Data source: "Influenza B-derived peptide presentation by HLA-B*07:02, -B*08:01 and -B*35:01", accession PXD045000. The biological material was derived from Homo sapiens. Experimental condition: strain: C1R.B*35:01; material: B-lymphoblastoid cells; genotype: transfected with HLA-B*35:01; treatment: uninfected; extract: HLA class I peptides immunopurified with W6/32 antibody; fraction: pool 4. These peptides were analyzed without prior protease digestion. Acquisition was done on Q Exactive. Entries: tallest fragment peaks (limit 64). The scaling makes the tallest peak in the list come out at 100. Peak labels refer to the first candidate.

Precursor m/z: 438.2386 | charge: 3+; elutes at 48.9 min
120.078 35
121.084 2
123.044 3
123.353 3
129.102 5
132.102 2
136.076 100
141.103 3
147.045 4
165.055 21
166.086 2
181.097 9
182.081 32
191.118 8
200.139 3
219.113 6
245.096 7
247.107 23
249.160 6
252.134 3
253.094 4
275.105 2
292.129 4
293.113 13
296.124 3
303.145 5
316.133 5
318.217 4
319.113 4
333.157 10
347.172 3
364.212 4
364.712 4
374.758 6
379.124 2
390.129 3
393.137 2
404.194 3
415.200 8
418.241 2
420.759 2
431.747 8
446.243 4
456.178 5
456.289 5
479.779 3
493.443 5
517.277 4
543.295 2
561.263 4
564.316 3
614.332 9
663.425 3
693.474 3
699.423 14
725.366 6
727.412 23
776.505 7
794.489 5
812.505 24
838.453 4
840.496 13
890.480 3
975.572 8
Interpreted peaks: 136.076 is imm Y | 182.081 is y1 | 812.505 is a8 | 727.412 is b7 | 699.423 is a7 | 293.113 is y2-NH3 | 840.496 is b8 | 614.332 is b6 | 181.097 is b2-CH4SO | 415.200 is b4 | 776.505 is b8-CH4SO | 245.096 is b2 | 316.133 is b3 | 456.178 is y3-NH3 | 292.129 is y2-H2O | 364.212 is b7++ | 252.134 is b3-CH4SO | 200.139 is int(KA) | 543.295 is b5 | 420.759 is b8++
Interpretation: M[+15.9949]PAVKAIIYQY
Confidence: firm
Modifications: oxidation on M1 | Theoretical neutral mass: 1311.6897 Da | Bonds covered: 8 of 10 | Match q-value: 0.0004 | Protein: Squalene synthase (FDFT1, P37268) | Precursor neutral mass: 1311.694 Da